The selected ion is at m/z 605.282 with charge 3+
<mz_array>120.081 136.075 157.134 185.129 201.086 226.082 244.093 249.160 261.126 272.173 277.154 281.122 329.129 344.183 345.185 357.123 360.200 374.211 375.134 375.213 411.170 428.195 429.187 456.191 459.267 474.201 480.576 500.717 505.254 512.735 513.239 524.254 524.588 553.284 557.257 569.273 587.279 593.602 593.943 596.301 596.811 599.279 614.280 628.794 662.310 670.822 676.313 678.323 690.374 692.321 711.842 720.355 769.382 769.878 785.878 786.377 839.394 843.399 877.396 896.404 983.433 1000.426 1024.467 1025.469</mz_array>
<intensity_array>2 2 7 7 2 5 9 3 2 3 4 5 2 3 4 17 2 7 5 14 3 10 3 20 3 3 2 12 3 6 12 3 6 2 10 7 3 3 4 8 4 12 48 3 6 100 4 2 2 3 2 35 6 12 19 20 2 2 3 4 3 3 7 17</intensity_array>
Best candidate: ENMVLNLSC[+57.0215]EASGHPR
Posterior probability: 0.99
Elemental formula: C73H120N24O26S2
Matched intensity: 64%
Bonds covered: 8 of 15
Precursor neutral mass: 1812.824 Da
Residues the ladder does not order: E1-N2, S8-A11, S12-H14, P15-R16
Ion assignments:
mz,ion
670.822,y12(2+)
614.280,y11(2+)
720.355,y13(2+)
456.191,b4-18
786.377,y14(2+) 13C
785.878,y14(2+)
357.123,b3-18
500.717,y9(2+)
599.279,prec-18(3+)
557.257,y10(2+)
244.093,b2
569.273,b5-18
662.310,y12-17(2+)
524.588,y14(3+) 13C
226.082,b2-18
375.134,b3
524.254,y14(3+)
474.201,b4
272.173,y2
1000.426,y9
553.284,y5
201.086,int(EA)
711.842,y13-17(2+)
480.576,y13(3+)

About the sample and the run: Experimental condition: run type: standard. Peptide fragmentation: HCD. Origin: chemical peptide synthesis.